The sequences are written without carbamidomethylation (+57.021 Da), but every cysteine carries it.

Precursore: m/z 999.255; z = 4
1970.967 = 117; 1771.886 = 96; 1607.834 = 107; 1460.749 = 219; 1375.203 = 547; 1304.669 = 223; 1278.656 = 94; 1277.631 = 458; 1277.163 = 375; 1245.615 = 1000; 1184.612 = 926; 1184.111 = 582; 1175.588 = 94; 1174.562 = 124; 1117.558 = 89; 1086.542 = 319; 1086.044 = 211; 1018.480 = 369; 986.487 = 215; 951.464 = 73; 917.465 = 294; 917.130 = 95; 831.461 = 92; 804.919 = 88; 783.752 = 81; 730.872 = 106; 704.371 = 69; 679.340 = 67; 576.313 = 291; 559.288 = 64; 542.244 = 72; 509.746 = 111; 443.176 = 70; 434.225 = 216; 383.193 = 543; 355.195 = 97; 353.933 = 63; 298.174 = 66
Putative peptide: KATFQPTDEVGAPVGEPVTVAEYFGVSEEKLNGLSAEK
Match confidence: 90%
Runners-up: none in contention
Modifications: none | Elemental formula: C178H277N43O61 | Theoretical neutral mass: 3992.9895 Da | Backbone bonds with an ion: 14 of 37 | Protein: SapC surface layer protein (CCNA_00215, A0A0H3C4Q7) | Species: Caulobacter vibrioides | Measured neutral mass: 3992.991 Da | Order not shown by the fragments: K1-Q5, P6-E9, P13-V14, G15-E16, P17-V18, T19-V20, A21-Y23, G25-V26, S27-K30, L31-L34, S35-K38
Marked peaks: 298.174: int(PVT) | 383.193: int(PVGE) | 434.225: y(4)+ | 443.176: int(PTDE) | 509.746: b(9)++ | 542.244: int(PTDEV) | 559.288: b(10)++ | 576.313: b(5)+ | 730.872: y(14)++ | 831.461: y(8)+ | 917.130: y(26)+++ | 917.465: y(26)+++ isotope | 1018.480: b(9)+ | 1086.044: y(20)++ | 1086.542: y(20)++ isotope | 1117.558: b(10)+ | 1174.562: b(11)+ | 1175.588: y(22)-NH3++ | 1184.111: y(22)++ | 1184.612: y(22)++ isotope | 1245.615: b(12)+ | 1277.163: y(24)++ | 1304.669: y(12)+ | 1375.203: y(26)++ | 1460.749: y(14)+ | 1607.834: y(15)+ | 1771.886: b(34)-H2O++ | 1970.967: y(18)+

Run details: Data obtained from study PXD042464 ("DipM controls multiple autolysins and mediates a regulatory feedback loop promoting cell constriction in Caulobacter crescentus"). This one is from Caulobacter vibrioides. Experimental condition: strain: NA1000 derivative; material: cells; extract: anti-FLAG co-immunoprecipitation after formaldehyde crosslinking. The digestion used trypsin. These are HCD spectra acquired on Q Exactive Plus.